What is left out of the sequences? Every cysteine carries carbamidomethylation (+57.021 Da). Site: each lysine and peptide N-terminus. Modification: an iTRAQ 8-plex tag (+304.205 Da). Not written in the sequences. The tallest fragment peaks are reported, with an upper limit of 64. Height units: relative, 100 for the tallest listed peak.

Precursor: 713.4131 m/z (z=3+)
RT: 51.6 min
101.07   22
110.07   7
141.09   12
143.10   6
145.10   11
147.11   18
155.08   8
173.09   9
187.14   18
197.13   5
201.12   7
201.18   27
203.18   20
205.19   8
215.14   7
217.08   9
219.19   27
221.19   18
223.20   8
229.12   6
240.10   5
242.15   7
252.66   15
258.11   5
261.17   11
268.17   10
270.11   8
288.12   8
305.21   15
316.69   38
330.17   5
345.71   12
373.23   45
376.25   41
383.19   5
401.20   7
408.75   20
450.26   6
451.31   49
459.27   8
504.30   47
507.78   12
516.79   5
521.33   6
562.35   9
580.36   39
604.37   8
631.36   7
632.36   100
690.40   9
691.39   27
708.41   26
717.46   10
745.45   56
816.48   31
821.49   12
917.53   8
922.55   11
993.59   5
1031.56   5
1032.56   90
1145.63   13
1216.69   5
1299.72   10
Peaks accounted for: y1 +K (451.31); y2 +E (580.36); y3 +Q (708.41); y4 +L (821.49); y5 +T (922.55); y6 +A (993.59); b1 +A (376.25); b2 +Q (504.30); b3 +Q (632.36); b4 +L (745.45); b5 +A (816.48); b6 +T (917.53); b7 +D (1032.56); b8 +L (1145.63); b9 +A (1216.69); y2-H2O (562.35); y3-H2O (690.40); y3-NH3 (691.39); y3-H2O++ (345.71); b10-H2O (1299.72); a3 (604.37); a4 (717.46); internal-TL-CO (187.14); internal-TL-H2O (197.13); internal-DL-CO (201.12); internal-TL (215.14); internal-TD (217.08); internal-DL (229.12); internal-QE-H2O (240.10); internal-QE (258.11); internal-TDL (330.17); immonium Q (101.07); tag ion (305.21)
Peptide: AQQLATDLATLQEK
P(correct): 99%
Modifications: only the fixed ones | Elemental formula: C79[13C]14H160N24[15N]2O30 | Theoretical neutral mass: 2137.2204 Da | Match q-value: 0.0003 | Observed mass: 2137.217 Da | Order not shown by the fragments: none

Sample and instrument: The specimen is from Capra hircus. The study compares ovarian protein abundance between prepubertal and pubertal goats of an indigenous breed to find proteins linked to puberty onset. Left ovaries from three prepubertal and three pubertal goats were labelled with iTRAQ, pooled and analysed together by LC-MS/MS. Digestion enzyme: trypsin. The mass spectrometer used for acquisition was Q Exactive HF.